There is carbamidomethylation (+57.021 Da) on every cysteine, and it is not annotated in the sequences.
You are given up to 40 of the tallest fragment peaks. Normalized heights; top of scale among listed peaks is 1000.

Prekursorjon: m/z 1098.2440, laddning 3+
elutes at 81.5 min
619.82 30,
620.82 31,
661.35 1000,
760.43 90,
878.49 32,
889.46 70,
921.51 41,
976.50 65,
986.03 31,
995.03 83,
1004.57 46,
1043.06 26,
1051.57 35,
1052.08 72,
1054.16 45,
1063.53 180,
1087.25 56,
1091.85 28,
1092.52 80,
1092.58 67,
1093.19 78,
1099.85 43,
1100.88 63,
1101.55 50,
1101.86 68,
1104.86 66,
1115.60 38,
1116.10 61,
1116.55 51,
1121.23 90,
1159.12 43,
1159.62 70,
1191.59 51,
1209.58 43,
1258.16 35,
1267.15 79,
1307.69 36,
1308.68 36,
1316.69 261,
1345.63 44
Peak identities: 661.35 [y_6]; 760.43 [y_7 +V]; 889.46 [y_8 +E]; 976.50 [y_9 +S]; 1063.53 [y_10 +S]; 1191.59 [y_11 +Q]; 1004.57 [b_9]; 995.03 [b_18(2+)]; 1051.57 [b_19(2+) +I]; 1115.60 [b_20(2+) +Q]; 1159.12 [b_21(2+) +S]; 1267.15 [b_23(2+) +SE]; 1316.69 [b_24(2+) +V]; 878.49 [b_16-NH3(2+)]; 921.51 [b_17-H2O(2+)]; 986.03 [b_18-H2O(2+)]; 1043.06 [b_19-NH3(2+)]; 1258.16 [b_23-H2O(2+)]; 1307.69 [b_24-H2O(2+)]; 1092.58 [precursor-NH3(3+)]; 1052.08 [b_19(2+) 13C]; 1116.10 [b_20(2+) 13C]; 1159.62 [b_21(2+) 13C]
Top hit: TLPTIVHIEPIINETTSEIQSSEVPSTQTK, probability 90%
Molecular formula: C143H238N36O52 | Theoretical neutral mass: 3291.7086 Da | Mass error: +0.5 ppm | Intensity explained: 74% | Backbone bonds with an ion: 8 of 29 | Protein: PDZ domain-containing protein (XAT740_LOCUS44685, A0A815YNF7) | Precursor neutral mass: 3291.710 Da

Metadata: Organism: Adineta vaga. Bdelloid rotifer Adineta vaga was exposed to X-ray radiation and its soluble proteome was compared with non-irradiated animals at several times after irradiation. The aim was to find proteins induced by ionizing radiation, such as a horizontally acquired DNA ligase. The sample: material: whole animal soluble protein extract. Proteins were digested with trypsin. Mass spectrometer: timsTOF Pro.